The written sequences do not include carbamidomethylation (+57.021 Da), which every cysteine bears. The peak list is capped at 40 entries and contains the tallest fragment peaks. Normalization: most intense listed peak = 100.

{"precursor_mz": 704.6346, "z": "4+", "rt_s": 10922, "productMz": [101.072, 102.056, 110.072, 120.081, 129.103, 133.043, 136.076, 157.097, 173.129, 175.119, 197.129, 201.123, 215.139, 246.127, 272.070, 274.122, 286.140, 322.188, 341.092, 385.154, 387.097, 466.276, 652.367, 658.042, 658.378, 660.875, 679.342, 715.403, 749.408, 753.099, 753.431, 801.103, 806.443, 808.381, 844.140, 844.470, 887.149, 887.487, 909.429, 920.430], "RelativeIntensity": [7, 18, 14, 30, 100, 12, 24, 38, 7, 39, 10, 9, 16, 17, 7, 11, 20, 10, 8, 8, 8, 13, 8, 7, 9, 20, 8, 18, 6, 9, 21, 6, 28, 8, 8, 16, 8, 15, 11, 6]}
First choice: GVEICIATPGRLIDFLESGKTNLRR
Est. probability: 0.90
Formula: C122H207N37O37S
Matched intensity: 73%
Bonds covered: 9 of 24
Species: Homo sapiens
Precursor neutral mass: 2814.509 Da
Annotated peaks: Imm-E = 102.056; Imm-F = 120.081; a2 = 129.103; Imm-C(cam) = 133.043; b2 = 157.097; y1 = 175.119; int(IC-CO) = 246.127; int(IC) = 274.122; b3 = 286.140; y8++ = 466.276; y11-NH3++ = 652.367; y17+++ = 658.042; y17+++ 13C = 658.378; y11++ = 660.875; y19+++ = 715.403; y20+++ = 753.099; y20+++ 13C = 753.431; y21+++ = 806.443; y22+++ = 844.140; y22+++ 13C = 844.470; y23+++ = 887.149; y23+++ 13C = 887.487

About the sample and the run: The material is from Homo sapiens. Sample conditions: material: peripheral blood mononuclear cells; treatment: untreated control; extract: nuclear proteins; method: Q Exactive LC-MS/MS. Proteins were subjected to digestion with trypsin. Fragmentation type: HCD.